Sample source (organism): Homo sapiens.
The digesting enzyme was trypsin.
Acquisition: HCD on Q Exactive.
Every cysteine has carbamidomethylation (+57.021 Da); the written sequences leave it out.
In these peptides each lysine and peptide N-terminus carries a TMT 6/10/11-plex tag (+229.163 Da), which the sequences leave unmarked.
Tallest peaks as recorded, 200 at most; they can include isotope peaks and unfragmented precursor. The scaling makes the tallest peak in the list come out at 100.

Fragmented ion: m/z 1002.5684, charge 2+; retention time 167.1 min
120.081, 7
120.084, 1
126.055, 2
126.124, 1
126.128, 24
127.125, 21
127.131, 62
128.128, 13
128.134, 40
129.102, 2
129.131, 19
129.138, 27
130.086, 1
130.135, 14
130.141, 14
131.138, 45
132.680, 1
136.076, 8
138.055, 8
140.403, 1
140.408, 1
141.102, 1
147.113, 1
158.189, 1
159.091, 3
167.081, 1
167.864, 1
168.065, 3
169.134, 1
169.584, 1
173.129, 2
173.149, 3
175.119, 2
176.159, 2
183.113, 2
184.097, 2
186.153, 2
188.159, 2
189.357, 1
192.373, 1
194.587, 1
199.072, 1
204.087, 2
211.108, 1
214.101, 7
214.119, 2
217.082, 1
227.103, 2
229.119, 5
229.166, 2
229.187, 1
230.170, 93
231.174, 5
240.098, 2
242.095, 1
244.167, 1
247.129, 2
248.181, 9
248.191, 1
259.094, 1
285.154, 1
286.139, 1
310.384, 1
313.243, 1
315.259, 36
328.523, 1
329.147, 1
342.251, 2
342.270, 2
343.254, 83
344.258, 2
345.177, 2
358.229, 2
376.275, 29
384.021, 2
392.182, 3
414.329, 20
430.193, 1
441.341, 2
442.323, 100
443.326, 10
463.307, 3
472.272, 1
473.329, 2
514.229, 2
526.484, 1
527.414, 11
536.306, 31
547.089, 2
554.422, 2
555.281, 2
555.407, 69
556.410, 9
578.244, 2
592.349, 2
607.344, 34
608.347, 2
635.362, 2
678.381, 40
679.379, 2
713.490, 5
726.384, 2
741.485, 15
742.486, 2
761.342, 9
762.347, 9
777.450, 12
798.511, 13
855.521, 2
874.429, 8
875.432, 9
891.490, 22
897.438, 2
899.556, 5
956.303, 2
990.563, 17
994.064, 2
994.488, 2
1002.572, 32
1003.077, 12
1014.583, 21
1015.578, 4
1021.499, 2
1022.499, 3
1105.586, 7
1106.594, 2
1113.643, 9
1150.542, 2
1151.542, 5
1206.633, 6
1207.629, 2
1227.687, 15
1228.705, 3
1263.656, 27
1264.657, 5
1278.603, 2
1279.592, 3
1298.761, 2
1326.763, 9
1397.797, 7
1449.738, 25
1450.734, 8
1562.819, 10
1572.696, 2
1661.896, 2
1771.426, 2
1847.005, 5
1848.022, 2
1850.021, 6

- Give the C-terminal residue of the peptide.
  K = lysine.

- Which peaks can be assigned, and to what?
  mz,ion
376.275,y1 +K
536.306,y2 +C
607.344,y3 +A
678.381,y4 +A
777.450,y5 +V
891.490,y6 +N
990.563,y7 +V
1105.586,y8 +D
1206.633,y9 +T
1263.656,y10 +G
1449.738,y11 +W
1562.819,y12 +I
1661.896,y13 +V
343.254,b1 +L
442.323,b2 +V
555.407,b3 +I
741.485,b4 +W
798.511,b5 +G
899.556,b6 +T
1014.583,b7 +D
1113.643,b8 +V
1227.687,b9 +N
1326.763,b10 +V
1397.797,b11 +A
315.259,a1
414.329,a2
527.414,a3
713.490,a4
1298.761,a10
994.064,precursor-NH3(2+)
1002.572,precursor(2+)
199.072,int(TD-H2O)
214.119,int(VN)
217.082,int(TD)
285.154,int(NVA)
329.147,int(DVN)
430.193,int(TDVN)
159.091,immonium W
230.170,whole tag
126.124,reporter ion
126.128,reporter ion
127.125,reporter ion
127.131,reporter ion
128.128,reporter ion
128.134,reporter ion
129.131,reporter ion
129.138,reporter ion
130.135,reporter ion
130.141,reporter ion
131.138,reporter ion
231.174,whole tag+i
344.258,b1+i
443.326,b2+i
556.410,b3+i
608.347,y3+i
679.379,y4+i
742.486,b4+i
1003.077,precursor(2+)+i
1015.578,b7+i
1106.594,y8+i
1207.629,y9+i
1264.657,y10+i
1450.734,y11+i

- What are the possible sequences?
  LVIWGTDVNVAACK (0.99)

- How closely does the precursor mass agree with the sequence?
  Since the calculated m/z is 1002.5713, the error works out to -2.9 ppm.

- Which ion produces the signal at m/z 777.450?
  mz=777.450; ion=y5; description=the last 5 residues (VAACK), charge 1+

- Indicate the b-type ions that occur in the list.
  b1, b2, b3, b4, b5, b6, b7, b8, b9, b10 and b11.